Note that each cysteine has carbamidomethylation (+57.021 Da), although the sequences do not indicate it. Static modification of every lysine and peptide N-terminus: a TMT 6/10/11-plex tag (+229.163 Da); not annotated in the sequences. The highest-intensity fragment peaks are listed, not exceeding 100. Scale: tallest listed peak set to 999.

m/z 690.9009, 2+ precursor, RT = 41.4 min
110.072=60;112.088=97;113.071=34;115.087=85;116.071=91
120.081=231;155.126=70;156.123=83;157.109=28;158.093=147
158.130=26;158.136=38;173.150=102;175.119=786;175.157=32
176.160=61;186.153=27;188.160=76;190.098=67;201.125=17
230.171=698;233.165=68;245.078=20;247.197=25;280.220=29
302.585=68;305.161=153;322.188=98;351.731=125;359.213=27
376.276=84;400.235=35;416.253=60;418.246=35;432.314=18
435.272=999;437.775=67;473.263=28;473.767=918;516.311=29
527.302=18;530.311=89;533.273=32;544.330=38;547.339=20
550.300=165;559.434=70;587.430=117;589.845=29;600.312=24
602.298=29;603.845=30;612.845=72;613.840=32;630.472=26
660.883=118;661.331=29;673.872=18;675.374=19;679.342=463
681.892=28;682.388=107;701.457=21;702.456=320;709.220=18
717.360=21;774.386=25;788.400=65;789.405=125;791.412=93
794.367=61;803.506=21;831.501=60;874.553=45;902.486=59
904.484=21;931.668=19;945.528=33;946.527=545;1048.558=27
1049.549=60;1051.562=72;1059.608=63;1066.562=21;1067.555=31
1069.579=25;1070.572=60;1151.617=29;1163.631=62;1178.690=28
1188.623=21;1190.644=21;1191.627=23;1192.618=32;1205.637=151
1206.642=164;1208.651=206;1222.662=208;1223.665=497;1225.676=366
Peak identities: 175.12 = y1, 322.19 = y2, 435.27 = y3, 550.30 = y4, 679.34 = y5, 794.37 = y6, 587.43 = b1, 702.46 = b2, 831.50 = b3, 946.53 = b4, 473.77 = b4^2, 1059.61 = b5, 530.31 = b5^2, 603.85 = b6^2, 157.11 = y1-H2O, 158.09 = y1-NH3, 305.16 = y2-NH3, 418.25 = y3-NH3, 533.27 = y4-NH3, 661.33 = y5-H2O, 559.43 = a1, 803.51 = a3, 681.89 = precursor-H2O^2, 682.39 = precursor-NH3^2, 245.08 = internal DE, 112.09 = immonium R-NH3, 120.08 = immonium F, 230.17 = whole tag
Best candidate: KDEDLFR, almost certain, 99%
PTMs: only the fixed ones; Calculated mass: 1379.7815 Da; Mass error: +4.2 ppm; Share of listed intensity explained: 58%; Backbone bonds with an ion: 6 of 6; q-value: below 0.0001; Source protein: Barrier-to-autointegration factor (Banf1, O54962); Organism: Mus musculus; Measured neutral mass: 1379.787 Da; Order not fixed by the main ion series: none

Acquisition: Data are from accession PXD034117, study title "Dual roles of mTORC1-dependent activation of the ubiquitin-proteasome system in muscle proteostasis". This one is from Mus musculus. Conditions of this sample: material: skeletal muscle. The digestion used trypsin. Which instrument? Q Exactive HF.